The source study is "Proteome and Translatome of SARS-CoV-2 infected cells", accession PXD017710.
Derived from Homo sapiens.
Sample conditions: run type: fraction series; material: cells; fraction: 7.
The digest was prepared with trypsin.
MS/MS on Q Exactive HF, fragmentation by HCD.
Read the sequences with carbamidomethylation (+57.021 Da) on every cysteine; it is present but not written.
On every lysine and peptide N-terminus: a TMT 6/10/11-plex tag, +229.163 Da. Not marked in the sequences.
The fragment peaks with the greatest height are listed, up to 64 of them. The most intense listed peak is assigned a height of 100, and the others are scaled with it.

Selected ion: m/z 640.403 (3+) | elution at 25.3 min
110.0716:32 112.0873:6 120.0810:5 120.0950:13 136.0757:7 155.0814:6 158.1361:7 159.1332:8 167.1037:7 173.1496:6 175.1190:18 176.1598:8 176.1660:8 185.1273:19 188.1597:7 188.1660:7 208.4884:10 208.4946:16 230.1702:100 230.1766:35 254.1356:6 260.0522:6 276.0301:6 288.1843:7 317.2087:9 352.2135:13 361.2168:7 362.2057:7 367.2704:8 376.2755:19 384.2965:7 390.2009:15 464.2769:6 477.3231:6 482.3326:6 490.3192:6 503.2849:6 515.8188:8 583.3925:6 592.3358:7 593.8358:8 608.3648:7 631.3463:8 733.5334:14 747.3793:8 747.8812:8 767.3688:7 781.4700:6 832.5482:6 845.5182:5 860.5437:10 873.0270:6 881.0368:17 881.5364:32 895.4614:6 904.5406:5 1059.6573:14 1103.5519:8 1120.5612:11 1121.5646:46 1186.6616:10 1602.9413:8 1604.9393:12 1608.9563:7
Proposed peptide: CIKPNDKK - 98%
Molecular formula: C74[13C]16H155N17[15N]4O21S
Calculated mass: 1918.1845 Da
Bond coverage: 5 of 7
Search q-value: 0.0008
Residues the ladder does not order: P4-D6
Explained peaks:
110.0716 32 none
112.0873 6 none
120.0810 5 none
120.0950 13 none
136.0757 7 none
155.0814 6 none
158.1361 7 none
159.1332 8 none
167.1037 7 none
173.1496 6 none
175.1190 18 none
176.1598 8 none
176.1660 8 none
185.1273 19 none
188.1597 7 none
188.1660 7 none
208.4884 10 none
208.4946 16 none
230.1702 100 cleaved tag
230.1766 35 none
254.1356 6 none
260.0522 6 none
276.0301 6 none
288.1843 7 none
317.2087 9 none
352.2135 13 none
361.2168 7 none
362.2057 7 a1
367.2704 8 y2^2+
376.2755 19 y1
384.2965 7 none
390.2009 15 b1
464.2769 6 none
477.3231 6 none
482.3326 6 none
490.3192 6 none
503.2849 6 b2
515.8188 8 none
583.3925 6 none
592.3358 7 none
593.8358 8 b6^2+
608.3648 7 none
631.3463 8 none
733.5334 14 y2
747.3793 8 none
747.8812 8 none
767.3688 7 none
781.4700 6 none
832.5482 6 a3
845.5182 5 none
860.5437 10 b3
873.0270 6 none
881.0368 17 none
881.5364 32 none
895.4614 6 none
904.5406 5 none
1059.6573 14 y5
1103.5519 8 none
1120.5612 11 none
1121.5646 46 none
1186.6616 10 b6
1602.9413 8 none
1604.9393 12 none
1608.9563 7 none